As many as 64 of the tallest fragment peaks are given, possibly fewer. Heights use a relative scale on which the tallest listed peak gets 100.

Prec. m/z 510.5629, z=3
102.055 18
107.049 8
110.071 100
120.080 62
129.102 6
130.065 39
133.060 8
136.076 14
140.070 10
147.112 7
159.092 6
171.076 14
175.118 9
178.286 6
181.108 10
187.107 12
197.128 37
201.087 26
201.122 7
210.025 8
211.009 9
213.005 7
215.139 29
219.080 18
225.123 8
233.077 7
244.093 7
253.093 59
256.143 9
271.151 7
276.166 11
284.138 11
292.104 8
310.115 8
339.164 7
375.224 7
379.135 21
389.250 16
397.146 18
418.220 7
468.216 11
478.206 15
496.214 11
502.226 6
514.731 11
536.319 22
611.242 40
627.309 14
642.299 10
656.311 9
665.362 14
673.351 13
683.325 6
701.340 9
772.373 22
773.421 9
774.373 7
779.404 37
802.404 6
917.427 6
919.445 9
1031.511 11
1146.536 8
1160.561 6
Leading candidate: HDGSVDFNRPWEA (almost certain, 99%)
Monoisotopic mass: 1528.6695 Da
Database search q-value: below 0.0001
Neutral mass: 1528.667 Da
Peptide ends: one end was not made by the enzyme
Order taken from the database: H1-D2, N8-R9, P10-A13
Peak assignments:
102.055 18 immonium E
107.049 8 unknown
110.071 100 immonium H
120.080 62 immonium F
129.102 6 unknown
130.065 39 unknown
133.060 8 unknown
136.076 14 unknown
140.070 10 unknown
147.112 7 unknown
159.092 6 immonium W
171.076 14 unknown
175.118 9 unknown
178.286 6 unknown
181.108 10 unknown
187.107 12 internal-SV
197.128 37 unknown
201.087 26 y2-H2O
201.122 7 unknown
210.025 8 unknown
211.009 9 unknown
213.005 7 unknown
215.139 29 unknown
219.080 18 unknown
225.123 8 unknown
233.077 7 unknown
244.093 7 unknown
253.093 59 b2
256.143 9 internal-PW-CO
271.151 7 internal-NR
276.166 11 unknown
284.138 11 internal-PW
292.104 8 b3-H2O
310.115 8 b3
339.164 7 unknown
375.224 7 unknown
379.135 21 b4-H2O
389.250 16 unknown
397.146 18 b4
418.220 7 internal-FNR
468.216 11 a5
478.206 15 b5-H2O
496.214 11 b5
502.226 6 y4
514.731 11 b9++
536.319 22 unknown
611.242 40 b6
627.309 14 unknown
642.299 10 unknown
656.311 9 unknown
665.362 14 unknown
673.351 13 unknown
683.325 6 unknown
701.340 9 unknown
772.373 22 y6
773.421 9 unknown
774.373 7 unknown
779.404 37 unknown
802.404 6 unknown
917.427 6 unknown
919.445 9 y7
1031.511 11 unknown
1146.536 8 unknown
1160.561 6 unknown

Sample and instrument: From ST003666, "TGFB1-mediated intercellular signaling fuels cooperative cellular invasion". Sample from Homo sapiens. Recorded for this sample: material: conditioned medium; strain: leader subpopulation. Proteins were proteolysed with trypsin. Note that the data were acquired on Thermo Orbitrap Fusion Lumos Tribrid with HCD fragmentation.